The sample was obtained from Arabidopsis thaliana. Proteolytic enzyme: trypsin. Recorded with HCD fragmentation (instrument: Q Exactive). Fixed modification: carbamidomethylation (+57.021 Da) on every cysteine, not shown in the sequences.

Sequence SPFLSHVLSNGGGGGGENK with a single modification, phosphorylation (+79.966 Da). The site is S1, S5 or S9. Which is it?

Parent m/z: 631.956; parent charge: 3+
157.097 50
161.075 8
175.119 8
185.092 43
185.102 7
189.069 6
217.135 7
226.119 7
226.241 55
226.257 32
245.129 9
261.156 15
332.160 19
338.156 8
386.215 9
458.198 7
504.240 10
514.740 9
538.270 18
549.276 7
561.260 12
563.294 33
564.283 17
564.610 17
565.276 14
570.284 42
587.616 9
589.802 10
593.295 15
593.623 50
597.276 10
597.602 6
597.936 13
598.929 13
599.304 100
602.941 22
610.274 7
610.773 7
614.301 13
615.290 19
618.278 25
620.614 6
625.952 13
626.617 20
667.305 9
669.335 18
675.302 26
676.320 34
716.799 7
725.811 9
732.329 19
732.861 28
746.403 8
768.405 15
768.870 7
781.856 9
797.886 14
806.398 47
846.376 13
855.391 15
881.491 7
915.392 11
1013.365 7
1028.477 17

Looking at b6 at 669.335, b7 at 768.405 and b8 at 881.491, the match is with S9, not with S5. A fit to b2 at 185.092, b3 at 332.160 and b6 at 669.335 is obtained with S9 and not with S1. Modification site S9, peptide SPFLSHVLS(ph)NGGGGGGENK.

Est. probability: 99%
Labelled peaks: 261.156 [y2]; 504.240 [y5]; 561.260 [y6]; 618.278 [y7]; 675.302 [y8]; 338.156 [y8^2+]; 732.329 [y9]; 846.376 [y10]; 1013.365 [y11]; 781.856 [y16^2+]; 855.391 [y17^2+]; 602.941 [y18^3+]; 185.092 [b2]; 332.160 [b3]; 669.335 [b6]; 768.405 [b7]; 881.491 [b8]; 610.274 [b11^2+]; 667.305 [b13^2+]; 915.392 [y11-H3PO4]; 458.198 [y11-H3PO4^2+]; 1028.477 [y12-H3PO4]; 514.740 [y12-H3PO4^2+]; 564.283 [y13-H3PO4^2+]; 676.320 [y15-H3PO4^2+]; 716.799 [y15-NH3^2+]; 732.861 [y16-H3PO4^2+]; 806.398 [y17-H3PO4^2+]; 589.802 [b12-H3PO4^2+]; 157.097 [a2]; 599.304 [p-H3PO4^3+]; 625.952 [p-H2O^3+]; 217.135 [PF-CO internal]; 245.129 [PF internal]; 610.773 [b11^2+ 13C]